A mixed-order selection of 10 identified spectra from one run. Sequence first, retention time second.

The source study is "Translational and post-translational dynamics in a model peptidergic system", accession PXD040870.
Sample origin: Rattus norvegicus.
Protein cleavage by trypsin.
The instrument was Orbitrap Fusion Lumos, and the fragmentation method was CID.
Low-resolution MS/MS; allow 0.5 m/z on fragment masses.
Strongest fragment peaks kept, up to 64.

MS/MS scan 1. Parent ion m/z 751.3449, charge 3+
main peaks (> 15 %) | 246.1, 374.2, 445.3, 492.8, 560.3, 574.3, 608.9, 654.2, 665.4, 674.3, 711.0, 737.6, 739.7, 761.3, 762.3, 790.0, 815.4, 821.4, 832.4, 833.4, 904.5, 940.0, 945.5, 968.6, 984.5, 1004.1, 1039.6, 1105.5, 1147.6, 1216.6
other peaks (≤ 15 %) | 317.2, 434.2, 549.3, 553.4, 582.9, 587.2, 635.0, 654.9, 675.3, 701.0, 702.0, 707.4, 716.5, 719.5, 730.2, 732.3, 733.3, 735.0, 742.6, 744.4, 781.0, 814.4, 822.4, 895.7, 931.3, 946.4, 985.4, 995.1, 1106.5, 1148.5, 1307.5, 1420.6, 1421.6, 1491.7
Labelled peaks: 246.1: y2, 317.2: y3, 374.2: y4, 445.3: y5, 560.3: y6, 674.3: y7, 761.3: y8, 832.4: y9, 945.5: y10, 1105.5: y11, 553.4: y11²⁺, 635.0: y12²⁺, 716.5: y13²⁺, 434.2: b1, 549.3: b2, 821.4: b5, 984.5: b6, 492.8: b6²⁺, 1147.6: b7, 574.3: b7²⁺, 1307.5: b8, 1420.6: b9, 711.0: b9²⁺, 1491.7: b10, 790.0: b11²⁺, 904.5: b13²⁺, 940.0: b14²⁺, 968.6: b15²⁺, 1004.1: b16²⁺, 1039.6: b17²⁺, 744.4: y8-NH3, 814.4: y9-H2O, 815.4: y9-NH3, 707.4: y13-H2O²⁺, 702.0: b9-H2O²⁺, 737.6: b10-H2O²⁺, 995.1: b16-H2O²⁺, 675.3: y7 isotope, 762.3: y8 isotope, 822.4: b5 isotope, 833.4: y9 isotope, 946.4: y10 isotope, 985.4: b6 isotope, 1106.5: y11 isotope, 1148.5: b7 isotope, 1421.6: b9 isotope
Putative peptide: (+304.21)-EDSGQYYC(+57.02)IASNDAGAAR
Confidence in the match: 0.99
Next best: none in contention
RT: 75.9 min

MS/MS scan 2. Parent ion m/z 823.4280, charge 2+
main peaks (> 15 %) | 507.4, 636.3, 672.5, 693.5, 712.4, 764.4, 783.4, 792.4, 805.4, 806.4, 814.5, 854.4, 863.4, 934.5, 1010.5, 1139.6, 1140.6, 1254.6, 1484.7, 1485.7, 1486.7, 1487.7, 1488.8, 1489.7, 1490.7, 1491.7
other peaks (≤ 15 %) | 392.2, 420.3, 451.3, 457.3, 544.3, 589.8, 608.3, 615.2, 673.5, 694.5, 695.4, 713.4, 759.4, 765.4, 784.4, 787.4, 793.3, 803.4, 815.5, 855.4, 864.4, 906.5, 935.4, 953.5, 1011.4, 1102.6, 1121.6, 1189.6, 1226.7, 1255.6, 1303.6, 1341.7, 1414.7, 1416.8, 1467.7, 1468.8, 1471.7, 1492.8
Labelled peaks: 457.3: y5, 544.3: y6, 615.2: y7, 712.4: y8, 783.4: y9, 854.4: y10, 953.5: y11, 1010.5: y12, 1139.6: y13, 1254.6: y14, 392.2: b1, 507.4: b2, 636.3: b3, 693.5: b4, 792.4: b5, 863.4: b6, 934.5: b7, 1102.6: b9, 1189.6: b10, 1303.6: b12, 1471.7: b14, 695.4: y8-NH3, 1121.6: y13-H2O, 608.3: a3, 764.4: a5, 906.5: a7, 814.5: precursor-H2O²⁺, 694.5: b4 isotope, 713.4: y8 isotope, 784.4: y9 isotope, 793.3: b5 isotope, 855.4: y10 isotope, 864.4: b6 isotope, 935.4: b7 isotope, 1011.4: y12 isotope, 1140.6: y13 isotope, 1255.6: y14 isotope
Putative peptide: (+304.21)-SDEGVAAPASGGPAR
Confidence in the match: 0.99
Next best: none in contention
RT: 41.7 min

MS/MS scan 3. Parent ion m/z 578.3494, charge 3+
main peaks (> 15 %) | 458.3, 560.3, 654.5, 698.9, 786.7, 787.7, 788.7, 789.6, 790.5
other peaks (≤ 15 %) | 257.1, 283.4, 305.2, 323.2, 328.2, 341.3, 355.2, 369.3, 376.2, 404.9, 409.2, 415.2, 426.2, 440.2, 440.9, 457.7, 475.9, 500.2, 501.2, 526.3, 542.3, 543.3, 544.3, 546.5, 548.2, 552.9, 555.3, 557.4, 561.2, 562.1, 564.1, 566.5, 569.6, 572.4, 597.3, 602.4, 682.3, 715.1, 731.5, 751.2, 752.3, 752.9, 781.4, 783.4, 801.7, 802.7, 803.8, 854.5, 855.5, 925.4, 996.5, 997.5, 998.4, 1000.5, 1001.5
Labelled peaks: 426.2: y4, 682.3: y7, 783.4: y8, 854.5: y9, 925.4: y10, 996.5: y11, 369.3: b1²⁺, 404.9: b2²⁺, 440.2: b3²⁺, 475.9: b4²⁺, 654.5: b8²⁺, 731.5: b10²⁺, 855.5: y9 isotope, 997.5: y11 isotope
Putative peptide: (+304.21)-K(+304.21)AAATAANPGPR
Confidence in the match: 0.99
Next best: none in contention
RT: 35.6 min

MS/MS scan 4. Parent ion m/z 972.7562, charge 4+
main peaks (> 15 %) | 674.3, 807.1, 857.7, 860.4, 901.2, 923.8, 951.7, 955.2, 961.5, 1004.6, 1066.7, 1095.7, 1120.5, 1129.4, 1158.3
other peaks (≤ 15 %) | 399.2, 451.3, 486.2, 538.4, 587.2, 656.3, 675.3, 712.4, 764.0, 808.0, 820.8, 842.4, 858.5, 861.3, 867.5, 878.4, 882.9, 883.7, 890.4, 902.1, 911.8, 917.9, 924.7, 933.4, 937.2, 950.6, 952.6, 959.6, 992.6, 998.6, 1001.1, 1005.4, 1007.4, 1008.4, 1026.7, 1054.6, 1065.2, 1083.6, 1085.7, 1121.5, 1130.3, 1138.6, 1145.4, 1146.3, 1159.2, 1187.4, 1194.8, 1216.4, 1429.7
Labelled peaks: 451.3: y1, 712.4: y3, 807.1: y8²⁺, 857.7: y9²⁺, 901.2: y10²⁺, 951.7: y11²⁺, 1001.1: y12²⁺, 1065.2: y13²⁺, 1145.4: y14²⁺, 1194.8: y15²⁺, 923.8: y19³⁺, 961.5: y20³⁺, 1004.6: y21³⁺, 1066.7: y22³⁺, 1095.7: y23³⁺, 1158.3: y25³⁺, 1216.4: y27³⁺, 878.4: b8, 1007.4: b9, 1120.5: b10, 1429.7: b13, 1138.6: b21²⁺, 399.2: b4-H2O, 486.2: b5-H2O, 587.2: b6-H2O, 674.3: b7-H2O, 860.4: b8-H2O, 1129.4: y24³⁺ or b21-H2O²⁺, 1187.4: b22²⁺ or y26³⁺, 675.3: b7-H2O isotope, 861.3: b8-H2O isotope, 1008.4: b9 isotope, 1121.5: b10 isotope
Putative peptide: (+42.01)-AESSSTSWELPLVAVC(+57.02)QVTSTPNK(+304.21)QENFK(+304.21)
Confidence in the match: 0.99
Next best: none in contention
RT: 127.2 min

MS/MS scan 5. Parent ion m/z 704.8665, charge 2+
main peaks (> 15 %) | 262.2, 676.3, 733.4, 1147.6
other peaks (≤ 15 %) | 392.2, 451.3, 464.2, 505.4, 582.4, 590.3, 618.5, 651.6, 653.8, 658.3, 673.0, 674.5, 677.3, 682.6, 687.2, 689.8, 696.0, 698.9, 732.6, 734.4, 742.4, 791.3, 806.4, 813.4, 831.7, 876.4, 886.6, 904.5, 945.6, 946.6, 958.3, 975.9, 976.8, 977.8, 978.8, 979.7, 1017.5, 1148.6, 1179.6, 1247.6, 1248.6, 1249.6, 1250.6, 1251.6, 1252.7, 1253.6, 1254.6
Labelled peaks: 262.2: y2, 464.2: y4, 676.3: y6, 791.3: y7, 1017.5: y9, 392.2: b1, 505.4: b2, 618.5: b3, 733.4: b4, 945.6: b6, 1147.6: b8, 696.0: precursor-H2O²⁺, 677.3: y6 isotope, 734.4: b4 isotope, 946.6: b6 isotope, 1148.6: b8 isotope
Putative peptide: (+304.21)-SLIDPDSDSR
Confidence in the match: 0.99
Next best: none in contention
RT: 65.3 min

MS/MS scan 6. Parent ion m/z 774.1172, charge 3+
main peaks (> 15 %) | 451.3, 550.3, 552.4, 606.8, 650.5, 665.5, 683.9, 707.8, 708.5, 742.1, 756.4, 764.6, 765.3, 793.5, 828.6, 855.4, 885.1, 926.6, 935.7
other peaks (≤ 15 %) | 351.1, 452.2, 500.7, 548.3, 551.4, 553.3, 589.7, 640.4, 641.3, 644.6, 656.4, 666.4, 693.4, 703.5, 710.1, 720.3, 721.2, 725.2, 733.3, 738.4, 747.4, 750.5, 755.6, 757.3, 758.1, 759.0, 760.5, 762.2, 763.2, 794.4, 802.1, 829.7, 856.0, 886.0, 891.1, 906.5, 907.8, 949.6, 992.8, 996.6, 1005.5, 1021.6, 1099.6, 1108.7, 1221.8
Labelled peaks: 451.3: y1, 552.4: y2, 665.5: y3, 793.5: y4, 906.5: y5, 1021.6: y6, 1108.7: y7, 1221.8: y8, 656.4: b3, 500.7: b6²⁺, 1099.6: b7, 550.3: b7²⁺, 606.8: b8²⁺, 650.5: b9²⁺, 707.8: b10²⁺, 764.6: b11²⁺, 828.6: b12²⁺, 885.1: b13²⁺, 935.7: b14²⁺, 641.3: b9-H2O²⁺, 926.6: b14-H2O²⁺, 452.2: y1 isotope, 553.3: y2 isotope, 666.4: y3 isotope, 794.4: y4 isotope
Putative peptide: (+304.21)-LTHSEQVLSDLQLTK(+304.21)
Confidence in the match: 0.99
Next best: none in contention
RT: 95.3 min

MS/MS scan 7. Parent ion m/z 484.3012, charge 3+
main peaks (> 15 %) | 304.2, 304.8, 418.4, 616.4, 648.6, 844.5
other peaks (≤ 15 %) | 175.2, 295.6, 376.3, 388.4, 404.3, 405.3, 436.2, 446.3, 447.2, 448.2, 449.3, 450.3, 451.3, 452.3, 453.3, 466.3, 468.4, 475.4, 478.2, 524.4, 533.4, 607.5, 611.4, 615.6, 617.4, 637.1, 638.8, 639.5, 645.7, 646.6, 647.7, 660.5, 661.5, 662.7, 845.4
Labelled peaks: 304.2: y2²⁺, 418.4: y4²⁺, 524.4: y6²⁺, 404.3: b1, 616.4: b3, 844.5: b5, 638.8: b6²⁺, 405.3: b1 isotope, 617.4: b3 isotope, 845.4: b5 isotope
Putative peptide: (+304.21)-VPDLDK(+304.21)R
Confidence in the match: 0.98
Next best: none in contention
RT: 64.7 min

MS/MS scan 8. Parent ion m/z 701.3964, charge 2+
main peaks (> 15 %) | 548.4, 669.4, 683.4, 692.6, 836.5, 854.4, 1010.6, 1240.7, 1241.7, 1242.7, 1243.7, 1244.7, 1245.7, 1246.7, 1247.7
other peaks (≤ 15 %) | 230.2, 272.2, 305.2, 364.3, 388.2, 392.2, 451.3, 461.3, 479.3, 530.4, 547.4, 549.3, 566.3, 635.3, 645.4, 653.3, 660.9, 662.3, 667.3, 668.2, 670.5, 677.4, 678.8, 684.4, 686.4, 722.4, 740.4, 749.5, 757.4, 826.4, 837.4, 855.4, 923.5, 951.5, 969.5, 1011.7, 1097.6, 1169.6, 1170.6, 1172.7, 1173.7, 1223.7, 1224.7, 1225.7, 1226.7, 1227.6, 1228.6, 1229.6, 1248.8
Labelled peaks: 548.4: y2, 662.3: y3, 749.5: y4, 836.5: y5, 923.5: y6, 1010.6: y7, 392.2: b1, 479.3: b2, 566.3: b3, 653.3: b4, 740.4: b5, 854.4: b6, 951.5: b7, 530.4: y2-H2O, 645.4: y3-NH3, 461.3: b2-H2O, 635.3: b4-H2O, 722.4: b5-H2O, 364.3: a1, 826.4: a6, 451.3: y1 or a2, 692.6: precursor-H2O²⁺, 549.3: y2 isotope, 855.4: b6 isotope, 1011.7: y7 isotope
Putative peptide: (+304.21)-SSSSSNPK(+304.21)
Confidence in the match: 0.99
Next best: none in contention
RT: 25.4 min

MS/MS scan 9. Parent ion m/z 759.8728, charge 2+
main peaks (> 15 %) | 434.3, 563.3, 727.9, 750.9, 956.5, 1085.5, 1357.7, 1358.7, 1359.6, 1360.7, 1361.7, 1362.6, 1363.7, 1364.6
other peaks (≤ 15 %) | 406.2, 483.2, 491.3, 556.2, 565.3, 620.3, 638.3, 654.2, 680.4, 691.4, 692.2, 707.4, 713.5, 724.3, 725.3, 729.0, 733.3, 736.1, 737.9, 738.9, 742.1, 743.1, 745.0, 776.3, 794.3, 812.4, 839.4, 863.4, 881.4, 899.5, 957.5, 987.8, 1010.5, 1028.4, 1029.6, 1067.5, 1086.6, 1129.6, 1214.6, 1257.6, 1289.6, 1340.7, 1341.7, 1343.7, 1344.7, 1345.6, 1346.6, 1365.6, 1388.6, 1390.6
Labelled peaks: 491.3: y4, 638.3: y5, 725.3: y6, 812.4: y7, 899.5: y8, 956.5: y9, 1085.5: y10, 434.3: b1, 563.3: b2, 1028.4: b7, 1129.6: b8, 1257.6: b9, 1344.7: b10, 1067.5: y10-H2O, 776.3: b5-H2O, 863.4: b6-H2O, 1010.5: b7-H2O, 406.2: a1, 750.9: precursor-H2O²⁺, 957.5: y9 isotope, 1029.6: b7 isotope, 1086.6: y10 isotope, 1345.6: b10 isotope
Putative peptide: (+304.21)-EEGSSSFTQSR
Confidence in the match: 0.99
Next best: none in contention
RT: 38.1 min

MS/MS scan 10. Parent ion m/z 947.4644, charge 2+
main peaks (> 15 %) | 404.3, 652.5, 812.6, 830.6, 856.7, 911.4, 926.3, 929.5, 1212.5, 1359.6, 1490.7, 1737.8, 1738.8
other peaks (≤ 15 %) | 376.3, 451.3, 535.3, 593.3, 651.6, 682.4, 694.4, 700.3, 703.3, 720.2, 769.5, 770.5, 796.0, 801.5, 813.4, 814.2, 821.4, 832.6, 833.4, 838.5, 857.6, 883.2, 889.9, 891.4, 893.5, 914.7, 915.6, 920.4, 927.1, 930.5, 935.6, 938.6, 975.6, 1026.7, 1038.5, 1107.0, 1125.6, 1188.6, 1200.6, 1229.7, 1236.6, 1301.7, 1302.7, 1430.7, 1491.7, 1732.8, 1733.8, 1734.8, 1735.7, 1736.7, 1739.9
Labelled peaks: 593.3: y4, 891.4: y7, 1038.5: y8, 1125.6: y9, 1212.5: y10, 1359.6: y11, 1490.7: y12, 404.3: b1, 535.3: b2, 682.4: b3, 769.5: b4, 856.7: b5, 1188.6: b8, 1301.7: b9, 1430.7: b10, 838.5: b5-H2O, 376.3: a1, 938.6: precursor-H2O²⁺, 857.6: b5 isotope, 1302.7: b9 isotope, 1491.7: y12 isotope
Putative peptide: (+304.21)-VMFSSFGQIEEC(+57.02)R
Confidence in the match: 0.99
Next best: none in contention
RT: 103.5 min